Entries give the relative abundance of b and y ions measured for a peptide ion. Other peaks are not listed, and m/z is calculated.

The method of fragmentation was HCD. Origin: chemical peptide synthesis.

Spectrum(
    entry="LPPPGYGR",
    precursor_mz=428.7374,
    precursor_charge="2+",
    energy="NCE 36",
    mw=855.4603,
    peaks=[
    (175.119, 8, "y1"),
    (211.144, 13, "b2"),
    (232.140, 2, "y2"),
    (275.143, 24, "y5 2+"),
    (323.669, 50, "y6 2+"),
    (372.195, 7, "y7 2+"),
    (395.204, 3, "y3"),
    (452.225, 20, "y4"),
    (549.278, 83, "y5"),
    (646.331, 100, "y6"),
    (743.383, 5, "y7")
]
)

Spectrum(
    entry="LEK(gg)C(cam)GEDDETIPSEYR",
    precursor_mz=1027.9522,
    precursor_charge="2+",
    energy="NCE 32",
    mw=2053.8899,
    peaks=[
    (175.119, 3, "y1"),
    (243.134, 1, "b2"),
    (338.182, 11, "y2"),
    (485.272, 14, "b3"),
    (554.257, 3, "y4"),
    (645.302, 3, "b4"),
    (651.310, 100, "y5"),
    (764.394, 9, "y6"),
    (831.367, 2, "b6"),
    (865.441, 9, "y7"),
    (906.889, 2, "y14 2+"),
    (946.393, 1, "b7"),
    (971.410, 1, "y15 2+"),
    (994.484, 10, "y8"),
    (1061.420, 1, "b8"),
    (1109.511, 9, "y9"),
    (1190.463, 1, "b9"),
    (1224.538, 12, "y10"),
    (1291.511, 3, "b10"),
    (1353.580, 4, "y11"),
    (1404.595, 3, "b11"),
    (1410.602, 22, "y12"),
    (1570.633, 15, "y13")
]
)

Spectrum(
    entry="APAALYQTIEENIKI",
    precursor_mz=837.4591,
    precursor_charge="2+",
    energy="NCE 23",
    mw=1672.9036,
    peaks=[
    (169.097, 15, "b2"),
    (240.134, 38, "b3"),
    (260.197, 67, "y2"),
    (311.171, 48, "b4"),
    (373.281, 11, "y3"),
    (424.255, 78, "b5"),
    (487.324, 19, "y4"),
    (587.319, 53, "b6"),
    (616.366, 20, "y5"),
    (715.377, 39, "b7"),
    (745.409, 34, "y6"),
    (771.912, 8, "b14 2+"),
    (801.940, 49, "y14 2+"),
    (816.425, 17, "b8"),
    (858.493, 27, "y7"),
    (929.509, 21, "b9"),
    (959.541, 53, "y8"),
    (1058.552, 14, "b10"),
    (1087.599, 51, "y9"),
    (1187.594, 12, "b11"),
    (1250.663, 100, "y10"),
    (1301.637, 16, "b12"),
    (1363.747, 29, "y11"),
    (1414.721, 45, "b13"),
    (1434.784, 17, "y12"),
    (1505.821, 12, "y13")
]
)

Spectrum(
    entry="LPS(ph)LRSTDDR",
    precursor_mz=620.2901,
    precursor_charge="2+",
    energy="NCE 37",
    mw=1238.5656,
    peaks=[
    (175.119, 57, "y1"),
    (211.144, 4, "b2"),
    (290.146, 100, "y2"),
    (375.180, 2, "y6 2+"),
    (405.173, 1, "y3"),
    (431.723, 14, "y7 2+"),
    (593.253, 14, "y5")
]
)

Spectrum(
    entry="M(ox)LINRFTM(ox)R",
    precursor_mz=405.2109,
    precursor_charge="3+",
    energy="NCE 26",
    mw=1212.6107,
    peaks=[
    (175.119, 7, "y1"),
    (261.127, 5, "b2"),
    (322.154, 3, "y2"),
    (363.689, 4, "y5 2+"),
    (374.211, 5, "b3"),
    (420.711, 46, "y6 2+"),
    (423.202, 5, "y3"),
    (477.253, 100, "y7 2+"),
    (533.795, 31, "y8 2+"),
    (570.270, 3, "y4")
]
)

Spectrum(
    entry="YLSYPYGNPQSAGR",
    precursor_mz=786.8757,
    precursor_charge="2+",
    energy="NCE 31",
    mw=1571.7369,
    peaks=[
    (232.140, 1, "y2"),
    (277.155, 22, "b2"),
    (364.187, 16, "b3"),
    (390.210, 2, "y4"),
    (523.754, 31, "y10 2+"),
    (605.286, 8, "y11 2+"),
    (615.321, 16, "y6"),
    (729.364, 6, "y7"),
    (786.385, 22, "y8"),
    (949.449, 12, "y9"),
    (1046.501, 100, "y10"),
    (1209.565, 5, "y11"),
    (1296.597, 18, "y12")
]
)

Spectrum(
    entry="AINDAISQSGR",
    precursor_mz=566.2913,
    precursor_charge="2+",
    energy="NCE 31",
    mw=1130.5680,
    peaks=[
    (175.119, 2, "y1"),
    (185.128, 29, "b2"),
    (232.140, 4, "y2"),
    (299.171, 7, "b3"),
    (319.172, 10, "y3"),
    (414.198, 16, "b4"),
    (447.231, 11, "y4"),
    (474.231, 2, "y9 2+"),
    (485.235, 13, "b5"),
    (534.263, 100, "y5"),
    (598.320, 1, "b6"),
    (647.347, 64, "y6"),
    (718.384, 45, "y7"),
    (833.411, 36, "y8"),
    (947.454, 89, "y9")
]
)

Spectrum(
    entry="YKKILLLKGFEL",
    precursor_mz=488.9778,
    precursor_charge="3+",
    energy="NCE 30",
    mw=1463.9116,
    peaks=[
    (132.102, 100, "y1"),
    (261.145, 3, "y2"),
    (292.166, 21, "b2"),
    (323.718, 13, "b5 2+"),
    (380.260, 16, "b6 2+"),
    (420.261, 8, "b3"),
    (436.802, 5, "b7 2+"),
    (500.850, 6, "b8 2+"),
    (529.360, 5, "b9 2+"),
    (533.345, 18, "b4"),
    (587.384, 4, "y10 2+"),
    (593.329, 25, "y5"),
    (602.894, 23, "b10 2+"),
    (646.429, 22, "b5"),
    (651.431, 7, "y11 2+"),
    (667.416, 54, "b11 2+"),
    (706.413, 35, "y6"),
    (759.513, 14, "b6"),
    (819.497, 14, "y7"),
    (872.597, 14, "b7"),
    (932.582, 4, "y8")
]
)

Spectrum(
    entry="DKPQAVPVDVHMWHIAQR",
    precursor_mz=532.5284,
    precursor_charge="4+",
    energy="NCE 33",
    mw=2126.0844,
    peaks=[
    (175.119, 25, "y1"),
    (244.129, 8, "b2"),
    (270.642, 9, "b5 2+"),
    (303.178, 5, "y2"),
    (312.682, 3, "y5 2+"),
    (360.184, 9, "y8 3+"),
    (374.215, 24, "y3"),
    (393.206, 13, "y9 3+"),
    (469.241, 10, "b4"),
    (471.242, 6, "y7 2+"),
    (475.751, 3, "b9 2+"),
    (487.299, 20, "y4"),
    (496.922, 41, "y12 3+"),
    (539.772, 33, "y8 2+"),
    (540.278, 73, "b5"),
    (589.306, 26, "y9 2+"),
    (624.358, 22, "y5"),
    (628.661, 10, "y16 3+"),
    (639.346, 25, "b6"),
    (646.819, 35, "y10 2+"),
    (696.354, 22, "y11 2+"),
    (744.880, 100, "y12 2+"),
    (794.414, 8, "y13 2+"),
    (810.437, 26, "y6"),
    (829.933, 5, "y14 2+"),
    (941.477, 20, "y7"),
    (942.489, 8, "y16 2+"),
    (1078.536, 13, "y8")
]
)